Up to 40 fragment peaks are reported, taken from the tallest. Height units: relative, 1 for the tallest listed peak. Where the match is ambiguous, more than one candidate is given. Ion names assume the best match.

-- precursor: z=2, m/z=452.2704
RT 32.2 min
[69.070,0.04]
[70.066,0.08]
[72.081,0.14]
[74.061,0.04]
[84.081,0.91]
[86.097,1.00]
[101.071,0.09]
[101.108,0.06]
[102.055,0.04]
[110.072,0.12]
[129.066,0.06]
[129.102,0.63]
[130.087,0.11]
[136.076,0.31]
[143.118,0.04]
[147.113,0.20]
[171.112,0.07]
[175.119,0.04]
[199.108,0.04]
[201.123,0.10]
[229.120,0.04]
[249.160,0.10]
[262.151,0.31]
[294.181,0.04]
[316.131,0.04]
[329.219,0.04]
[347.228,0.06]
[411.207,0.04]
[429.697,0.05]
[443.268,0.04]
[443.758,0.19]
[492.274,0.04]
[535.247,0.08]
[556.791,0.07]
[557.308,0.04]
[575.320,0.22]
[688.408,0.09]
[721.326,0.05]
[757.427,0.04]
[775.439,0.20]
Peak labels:
mz,ion
147.113,y1 +K
347.228,y3 +SL
575.320,y5 +PM
688.408,y6 +L
775.439,y7 +S
329.219,b3 +KSL
557.308,b5 +PM
757.427,b7 +SL
129.102,y1-H2O
130.087,y1-NH3
199.108,b2-NH3
101.108,a1
443.268,precursor-H2O 2+
443.758,precursor-NH3 2+
201.123,int SL
316.131,int PMS
70.066,imm P
84.081,imm K-NH3
86.097,imm L/I
Peptide: KSLPMSLK
Probability: 0.99
Lower-ranked matches: none found
PTMs: none | Calculated mass: 902.5259 Da | Mass error: +0.4 ppm | Precursor neutral mass: 902.526 Da

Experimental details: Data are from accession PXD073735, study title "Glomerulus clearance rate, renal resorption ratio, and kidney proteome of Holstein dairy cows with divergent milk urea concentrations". Sample source (organism): Bos taurus. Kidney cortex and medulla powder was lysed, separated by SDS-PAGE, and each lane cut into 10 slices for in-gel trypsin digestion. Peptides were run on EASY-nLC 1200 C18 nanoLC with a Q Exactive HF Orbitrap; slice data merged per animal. Recorded for this sample: strain: German Holstein; material: kidney cortex and medulla; medium: total mixed ration, 15% crude protein. Protease for the digest: trypsin. The data come from Q Exactive HF.